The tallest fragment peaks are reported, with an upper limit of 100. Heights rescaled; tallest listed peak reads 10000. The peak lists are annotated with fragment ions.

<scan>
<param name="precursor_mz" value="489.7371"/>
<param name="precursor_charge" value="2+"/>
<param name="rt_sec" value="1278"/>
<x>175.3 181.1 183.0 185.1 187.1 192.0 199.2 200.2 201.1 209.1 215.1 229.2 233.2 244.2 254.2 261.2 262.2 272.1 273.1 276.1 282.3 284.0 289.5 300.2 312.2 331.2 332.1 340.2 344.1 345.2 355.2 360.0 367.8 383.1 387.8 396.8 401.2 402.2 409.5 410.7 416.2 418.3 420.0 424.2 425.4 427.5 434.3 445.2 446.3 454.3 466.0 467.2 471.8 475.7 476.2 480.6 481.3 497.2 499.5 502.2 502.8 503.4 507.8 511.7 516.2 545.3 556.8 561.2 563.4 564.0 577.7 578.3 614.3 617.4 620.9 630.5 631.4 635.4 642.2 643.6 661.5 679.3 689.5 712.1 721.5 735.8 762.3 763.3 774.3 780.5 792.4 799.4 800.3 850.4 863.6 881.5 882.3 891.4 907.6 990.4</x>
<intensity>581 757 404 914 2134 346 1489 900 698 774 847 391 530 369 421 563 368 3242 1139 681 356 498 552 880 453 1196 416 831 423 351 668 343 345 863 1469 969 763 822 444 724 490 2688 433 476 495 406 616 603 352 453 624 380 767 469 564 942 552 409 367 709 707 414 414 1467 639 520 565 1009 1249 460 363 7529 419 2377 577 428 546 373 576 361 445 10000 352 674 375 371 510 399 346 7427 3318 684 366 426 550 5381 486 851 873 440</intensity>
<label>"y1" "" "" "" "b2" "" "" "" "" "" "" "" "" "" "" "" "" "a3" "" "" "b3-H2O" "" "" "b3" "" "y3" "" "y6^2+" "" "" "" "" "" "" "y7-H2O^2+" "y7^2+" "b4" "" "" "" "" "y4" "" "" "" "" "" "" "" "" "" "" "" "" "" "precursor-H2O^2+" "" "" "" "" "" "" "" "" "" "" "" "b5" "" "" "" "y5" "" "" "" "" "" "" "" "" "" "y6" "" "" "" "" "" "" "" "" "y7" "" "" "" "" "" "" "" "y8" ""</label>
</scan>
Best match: ADLTC[+57.0215]SGVR, very strong, 99%
Formula: C38H67N13O15S | Theoretical neutral mass: 977.4600 Da | Explained intensity: 39% | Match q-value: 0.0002 | Taxon: Mus musculus | Measured neutral mass: 977.460 Da | Residues the ladder does not order: G7-V8

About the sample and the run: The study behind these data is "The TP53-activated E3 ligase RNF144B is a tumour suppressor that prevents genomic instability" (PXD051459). Source species: Mus musculus. Sample conditions: material: oncogene-expressing (E1A, HRas G12V) mouse embryonic fibroblasts; genotype: control shRNA (Renilla); medium: DMEM with 10% FBS. Digestion: trypsin. Spectra were recorded on Orbitrap Eclipse using HCD fragmentation. The fragment scans are low resolution (about ±0.5 m/z).